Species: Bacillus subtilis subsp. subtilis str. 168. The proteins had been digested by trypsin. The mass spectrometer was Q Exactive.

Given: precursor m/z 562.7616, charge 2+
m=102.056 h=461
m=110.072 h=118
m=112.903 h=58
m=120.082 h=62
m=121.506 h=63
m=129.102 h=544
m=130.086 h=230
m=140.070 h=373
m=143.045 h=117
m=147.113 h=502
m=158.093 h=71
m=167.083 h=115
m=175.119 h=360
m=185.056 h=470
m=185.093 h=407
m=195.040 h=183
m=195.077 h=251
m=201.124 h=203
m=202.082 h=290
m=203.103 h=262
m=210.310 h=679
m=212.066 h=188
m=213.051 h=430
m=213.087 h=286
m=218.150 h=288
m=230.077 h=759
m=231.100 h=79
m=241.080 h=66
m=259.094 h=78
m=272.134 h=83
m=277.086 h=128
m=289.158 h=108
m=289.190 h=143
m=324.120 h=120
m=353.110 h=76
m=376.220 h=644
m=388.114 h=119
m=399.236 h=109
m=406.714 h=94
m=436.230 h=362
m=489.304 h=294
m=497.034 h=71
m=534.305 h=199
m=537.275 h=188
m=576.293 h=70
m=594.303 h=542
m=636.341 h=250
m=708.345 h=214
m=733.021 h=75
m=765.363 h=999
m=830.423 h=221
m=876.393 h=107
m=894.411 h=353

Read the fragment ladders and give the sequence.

Taking the precursor at m/z 562.7616 with its charge of 2+, we get a neutral mass of 1123.509 Da.

y ladder, starting at 19.018 for water plus a proton, read from the C-terminus:
y1 147.113: +128.095 = K
y2 218.150: +71.037 = A
y3 289.190: +71.040 = A
y4 376.220: +87.030 = S
y5 489.304: +113.084 = L/I
y6 636.341: +147.037 = M(+15.99)
Last y -> MH+ (whole peptide): 488.17 = residues left unassigned

Partial sequence: (488.17 Da)M[Oxidation]LSAAK. Mass does not tell L from I, so L stands for either.

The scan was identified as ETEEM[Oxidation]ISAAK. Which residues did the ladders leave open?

ETEE accounts for the 488.17 gap (calc. 488.175).
Total: 1123.507 Da calculated, 1123.509 Da from the precursor.

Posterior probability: 0.99
Identified fragments: 102.056 (a(1)) | 129.102 (y(1)-H2O) | 130.086 (y(1)-NH3) | 147.113 (y(1)) | 201.124 (y(2)-NH3) | 203.103 (a(2)) | 213.087 (b(2)-H2O) | 218.150 (y(2)) | 231.100 (b(2)) | 289.190 (y(3)) | 376.220 (y(4)) | 489.304 (y(5)) | 636.341 (y(6)) | 830.423 (y(8)-CH4SO)